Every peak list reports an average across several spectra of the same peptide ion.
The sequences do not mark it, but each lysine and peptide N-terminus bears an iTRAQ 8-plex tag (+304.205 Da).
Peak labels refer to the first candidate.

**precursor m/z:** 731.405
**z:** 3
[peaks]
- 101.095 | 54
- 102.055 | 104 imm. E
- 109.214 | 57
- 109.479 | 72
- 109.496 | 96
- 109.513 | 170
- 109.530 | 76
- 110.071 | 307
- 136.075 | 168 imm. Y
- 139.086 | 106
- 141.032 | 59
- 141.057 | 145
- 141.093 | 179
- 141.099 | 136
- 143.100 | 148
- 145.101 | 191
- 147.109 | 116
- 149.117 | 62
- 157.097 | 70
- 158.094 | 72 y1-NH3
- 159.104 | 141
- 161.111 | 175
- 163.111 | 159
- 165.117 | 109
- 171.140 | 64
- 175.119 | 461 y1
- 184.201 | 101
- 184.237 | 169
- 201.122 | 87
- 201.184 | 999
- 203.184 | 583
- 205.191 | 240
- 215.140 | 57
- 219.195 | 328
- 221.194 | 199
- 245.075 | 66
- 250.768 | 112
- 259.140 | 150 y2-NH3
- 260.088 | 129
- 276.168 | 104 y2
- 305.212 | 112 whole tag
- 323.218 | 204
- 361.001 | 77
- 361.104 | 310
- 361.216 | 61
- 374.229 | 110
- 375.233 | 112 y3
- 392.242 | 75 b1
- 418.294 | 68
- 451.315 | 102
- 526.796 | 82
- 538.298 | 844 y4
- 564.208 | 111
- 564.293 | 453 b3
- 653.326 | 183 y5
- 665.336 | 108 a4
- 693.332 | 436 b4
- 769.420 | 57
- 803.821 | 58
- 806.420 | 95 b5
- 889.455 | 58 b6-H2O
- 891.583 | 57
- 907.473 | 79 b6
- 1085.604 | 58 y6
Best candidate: SGDELTSLKDYVTR
Assignment confidence: 0.99
Monoisotopic mass: 2191.1946 Da
Intensity explained: 34%
Bond coverage: 11 of 13
Residues the ladder does not order: G2-D3, S7-L8

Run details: Organism of origin: Arabidopsis thaliana. The experiment used HCD for fragmentation.